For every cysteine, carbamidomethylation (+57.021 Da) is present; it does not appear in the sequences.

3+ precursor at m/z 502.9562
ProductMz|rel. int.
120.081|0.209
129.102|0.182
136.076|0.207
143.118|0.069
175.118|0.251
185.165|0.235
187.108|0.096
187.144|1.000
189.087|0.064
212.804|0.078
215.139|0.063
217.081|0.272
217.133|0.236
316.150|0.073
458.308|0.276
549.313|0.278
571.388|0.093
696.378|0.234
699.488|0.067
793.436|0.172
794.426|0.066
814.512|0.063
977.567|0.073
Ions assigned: 175.12 y1 +R, 458.31 y4 +GLL, 571.39 y5 +I, 699.49 y6 +K, 814.51 y7 +D, 977.57 y8 +Y, 215.14 b2 +TL, 187.14 a2, 189.09 int. TD-CO, 217.08 int. TD, 316.15 int. TDV, 136.08 imm(Y)
Interpretation: TLTDVYDKIGLLR (near certain)
Molecular formula: C68H115N17O21
Stretches of unproven order: T1-L2, T3-V5, G10-L12

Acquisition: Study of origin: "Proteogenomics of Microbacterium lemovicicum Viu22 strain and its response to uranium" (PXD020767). Organism of origin: Microbacterium sp. LEw-1055. The proteins had been digested by trypsin. The instrument was Q Exactive HF.